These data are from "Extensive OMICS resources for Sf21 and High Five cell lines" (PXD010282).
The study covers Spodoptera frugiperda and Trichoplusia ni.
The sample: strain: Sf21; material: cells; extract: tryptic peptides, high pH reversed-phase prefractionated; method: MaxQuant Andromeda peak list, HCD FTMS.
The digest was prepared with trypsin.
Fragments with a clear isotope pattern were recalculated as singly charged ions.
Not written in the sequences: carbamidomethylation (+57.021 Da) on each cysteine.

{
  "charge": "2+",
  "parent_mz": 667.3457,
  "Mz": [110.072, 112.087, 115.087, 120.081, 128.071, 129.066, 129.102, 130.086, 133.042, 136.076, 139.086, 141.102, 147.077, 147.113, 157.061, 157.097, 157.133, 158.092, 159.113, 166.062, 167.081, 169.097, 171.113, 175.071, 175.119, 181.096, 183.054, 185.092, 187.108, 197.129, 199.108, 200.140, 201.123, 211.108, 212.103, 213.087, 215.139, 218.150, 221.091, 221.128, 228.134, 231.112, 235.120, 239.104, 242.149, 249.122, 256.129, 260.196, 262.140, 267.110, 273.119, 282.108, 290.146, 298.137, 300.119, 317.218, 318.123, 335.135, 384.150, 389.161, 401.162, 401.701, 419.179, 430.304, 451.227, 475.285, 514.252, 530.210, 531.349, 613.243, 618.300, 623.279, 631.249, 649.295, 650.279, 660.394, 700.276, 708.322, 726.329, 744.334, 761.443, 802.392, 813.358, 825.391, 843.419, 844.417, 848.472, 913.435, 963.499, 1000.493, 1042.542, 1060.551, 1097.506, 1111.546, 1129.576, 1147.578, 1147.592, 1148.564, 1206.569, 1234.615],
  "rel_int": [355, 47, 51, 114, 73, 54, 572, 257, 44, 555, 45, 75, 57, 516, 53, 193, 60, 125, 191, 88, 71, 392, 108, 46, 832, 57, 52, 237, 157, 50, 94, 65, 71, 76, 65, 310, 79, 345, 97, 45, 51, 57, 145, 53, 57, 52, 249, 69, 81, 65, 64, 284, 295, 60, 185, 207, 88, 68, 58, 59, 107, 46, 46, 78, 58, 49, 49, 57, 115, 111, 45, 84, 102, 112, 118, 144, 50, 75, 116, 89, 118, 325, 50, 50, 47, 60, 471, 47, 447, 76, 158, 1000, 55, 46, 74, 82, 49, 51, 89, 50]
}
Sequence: VSSPDSTETIVAK
Posterior probability: 99%
Mods: none | Theoretical neutral mass: 1332.6773 Da | Bonds covered: 12 of 12
Peaks accounted for: y1 at 147.113 | y2 at 218.150 | y3 at 317.218 | y4 at 430.304 | y5 at 531.349 | y6 at 660.394 | y7 at 761.443 | y8 at 848.472 | y9 at 963.499 | y10 at 1060.551 | y11 at 1147.578 | y12 at 1234.615 | b2 at 187.108 | y1-H2O at 129.102 | y1-NH3 at 130.086 | y2-H2O at 200.140 | y2-NH3 at 201.123 | y10-H2O at 1042.542 | y11-H2O at 1129.576 | b2-H2O at 169.097 | b3-H2O at 256.129 | a2 at 159.113 | int. SPD-H2O at 282.108 | int. SPD at 300.119 | int. STET at 419.179 | int. PDSTE at 530.210